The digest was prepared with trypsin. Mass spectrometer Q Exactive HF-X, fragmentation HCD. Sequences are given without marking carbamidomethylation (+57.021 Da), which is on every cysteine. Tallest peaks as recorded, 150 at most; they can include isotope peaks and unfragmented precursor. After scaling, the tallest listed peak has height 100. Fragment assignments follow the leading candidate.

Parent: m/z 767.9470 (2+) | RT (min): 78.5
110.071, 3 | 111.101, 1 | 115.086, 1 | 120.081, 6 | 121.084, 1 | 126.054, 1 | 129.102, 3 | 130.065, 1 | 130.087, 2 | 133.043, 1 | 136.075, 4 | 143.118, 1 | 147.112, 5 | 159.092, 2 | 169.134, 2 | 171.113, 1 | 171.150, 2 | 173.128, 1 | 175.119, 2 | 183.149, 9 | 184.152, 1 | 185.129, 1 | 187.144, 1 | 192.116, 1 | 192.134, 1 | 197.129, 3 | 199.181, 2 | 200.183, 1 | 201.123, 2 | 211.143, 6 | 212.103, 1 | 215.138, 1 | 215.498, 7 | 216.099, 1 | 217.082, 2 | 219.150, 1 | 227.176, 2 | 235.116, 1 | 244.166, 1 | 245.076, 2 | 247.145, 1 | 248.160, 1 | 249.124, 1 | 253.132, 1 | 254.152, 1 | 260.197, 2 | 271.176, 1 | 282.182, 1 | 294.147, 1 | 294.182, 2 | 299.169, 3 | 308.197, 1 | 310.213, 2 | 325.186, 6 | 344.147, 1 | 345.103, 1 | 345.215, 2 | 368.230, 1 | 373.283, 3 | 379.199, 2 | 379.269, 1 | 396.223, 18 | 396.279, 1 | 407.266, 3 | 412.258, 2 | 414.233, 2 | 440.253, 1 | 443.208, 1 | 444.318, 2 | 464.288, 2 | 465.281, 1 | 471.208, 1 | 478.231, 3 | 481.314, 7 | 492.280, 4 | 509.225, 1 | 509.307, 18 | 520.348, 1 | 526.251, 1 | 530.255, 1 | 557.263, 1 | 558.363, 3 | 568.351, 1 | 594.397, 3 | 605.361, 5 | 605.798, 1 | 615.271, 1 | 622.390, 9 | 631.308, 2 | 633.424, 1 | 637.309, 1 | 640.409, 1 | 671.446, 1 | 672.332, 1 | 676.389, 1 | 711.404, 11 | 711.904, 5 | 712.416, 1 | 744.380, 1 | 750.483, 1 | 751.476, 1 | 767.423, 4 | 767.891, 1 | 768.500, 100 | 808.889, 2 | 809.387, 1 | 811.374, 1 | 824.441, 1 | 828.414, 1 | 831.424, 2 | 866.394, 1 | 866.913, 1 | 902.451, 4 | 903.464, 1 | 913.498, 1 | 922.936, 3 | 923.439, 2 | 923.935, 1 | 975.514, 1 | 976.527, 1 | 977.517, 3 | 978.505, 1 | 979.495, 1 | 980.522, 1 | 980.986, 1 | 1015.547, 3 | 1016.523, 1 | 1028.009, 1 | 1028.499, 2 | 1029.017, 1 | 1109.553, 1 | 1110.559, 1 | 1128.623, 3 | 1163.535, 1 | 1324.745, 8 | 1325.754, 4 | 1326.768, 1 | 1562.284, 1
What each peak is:
* 147.112 = y1
* 248.160 = y2
* 345.215 = y3
* 631.308 = y6
* 744.380 = y7
* 831.424 = y8
* 902.451 = y9
* 1015.547 = y10
* 1128.623 = y11
* 1324.745 = y13
* 711.404 = y14(2+)
* 211.143 = b2
* 308.197 = b3
* 407.266 = b4
* 520.348 = b5
* 633.424 = b6
* 129.102 = y1-H2O
* 130.087 = y1-NH3
* 443.208 = y4-NH3
* 557.263 = y5-NH3
* 183.149 = a2
* 379.269 = a4
* 294.182 = internal PPV
* 310.213 = internal PVI
* 184.152 = a2 M+1
* 711.904 = y14(2+) M+1
* 1325.754 = y13 M+1
* 1326.768 = y13 M+2
Peptide: LPPVILASLGNDPTK
Conf.: confident
Could also be: -
Calculated monoisotopic mass: 1533.8766 Da | Matched intensity: 21% | Precursor neutral mass: 1533.879 Da | Order taken from the database: G10-D12